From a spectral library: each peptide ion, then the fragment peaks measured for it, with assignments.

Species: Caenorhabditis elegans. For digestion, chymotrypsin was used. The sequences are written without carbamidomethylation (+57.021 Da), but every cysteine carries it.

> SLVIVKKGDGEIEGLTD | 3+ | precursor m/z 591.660
173.129, 100 = a2
201.124, 95 = b2
300.193, 69 = b3
235.093, 69 = y2
1126.615, 47
185.165, 26 = internal LV-28
1013.527, 21
213.160, 21 = internal LV
413.277, 21 = b4
1027.543, 20
914.458, 20
217.082, 19 = y2-18
827.463, 16
1239.699, 15
1225.678, 15
1425.795, 12 = b14
255.171, 11
1455.781, 10 = y14-18
714.383, 9
215.140, 9 = internal LT
387.189, 8 = y4-18
1211.736, 8
263.140, 8
956.507, 8
899.447, 8
1338.760, 8
857.436, 7
1227.661, 7
1108.602, 7
1039.614, 7
187.072, 7 = internal GE
1342.689, 6 = y13-18
1069.588, 6
940.554, 6
1510.889, 6
272.161, 6 = internal GLT
300.156, 6 = internal GEI
786.364, 6
330.166, 5 = y3-18
1243.618, 5 = y12-18
615.311, 5
926.532, 5
995.517, 5
512.345, 5 = b5
1126.635, 5
257.198, 5 = internal KK
600.300, 5
228.171, 5 = internal VK
1554.841, 5 = y15-18
243.135, 4 = internal EI
1221.692, 4
516.232, 4 = y5-18
385.282, 4 = a4
1168.658, 4
1009.529, 4
1011.623, 4
143.118, 4 = internal GL-28
1115.524, 4 = y11-18
302.099, 4 = internal DGE
226.155, 3
999.550, 3
215.103, 3
987.427, 3 = y10-18
726.430, 3
809.453, 3
1098.621, 3
729.342, 3
254.151, 3 = internal GLT-18
399.261, 3
895.528, 3
166.087, 3
1211.695, 3
997.572, 3
938.491, 3
487.215, 3
187.108, 3
359.121, 3 = internal GDGE
282.182, 3 = b3-18
312.229, 3 = internal VIV
397.691, 3
279.171, 3
620.360, 2
460.293, 2
896.445, 2
1207.665, 2
395.268, 2 = b4-18
642.384, 2
629.313, 2 = y6-18
449.772, 2
325.223, 2
429.282, 2
444.210, 2
771.355, 2
199.072, 2
472.205, 2
383.193, 2
882.433, 2
744.489, 2
171.113, 2 = internal GL
1183.654, 2
P(correct): 99%

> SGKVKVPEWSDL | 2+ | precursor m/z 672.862
129.102, 100
599.389, 60 = b6
581.378, 52 = b6-18
372.225, 48 = b4
159.092, 46 = immonium W
746.337, 44 = y6
684.406, 41
227.103, 37
201.124, 36
247.129, 28 = y2
615.244, 26 = internal PEWSD
797.492, 25 = a8
273.156, 23 = b3
666.394, 23
136.076, 22
492.289, 22
413.183, 22 = internal PEW
203.066, 21
229.119, 20 = y2-18
354.215, 20 = b4-18
215.139, 19
825.485, 18 = b8
120.081, 18
183.149, 17
242.150, 16
197.128, 16
769.496, 15
130.065, 15
869.565, 15
597.375, 15
199.108, 15
185.129, 14
727.378, 14
944.479, 13
244.129, 13
498.304, 13
175.071, 12
569.379, 12
132.102, 12 = y1
169.133, 11
500.215, 11 = internal PEWS
166.086, 11
1047.532, 11
212.092, 10
520.243, 10 = y4
157.134, 10
228.170, 10
549.804, 10 = b10^2
171.113, 10
580.231, 10
334.161, 10 = y3
814.230, 10
133.061, 10
1119.471, 10
1163.212, 10
143.082, 9
973.495, 9 = y8
1011.563, 9 = b9
886.370, 9
842.404, 9
187.072, 9
821.895, 9
873.449, 9
225.098, 9
814.420, 9
274.119, 9
933.494, 8
169.097, 8
512.253, 8 = internal VPEW
231.098, 8
488.176, 8
592.332, 8
389.147, 8 = internal WSD
228.135, 8
727.272, 8
491.260, 8
487.247, 8
413.246, 8 = b8^2
454.085, 8
313.188, 8
256.167, 8
185.092, 7
298.119, 7
212.103, 7
181.097, 7
164.935, 7
373.728, 7
186.678, 7
172.413, 6
156.258, 6
169.079, 6
172.468, 6
127.354, 6
143.826, 6
145.061, 6 = b2
143.117, 6
131.881, 6
118.739, 5
120.991, 4
P(correct): 99%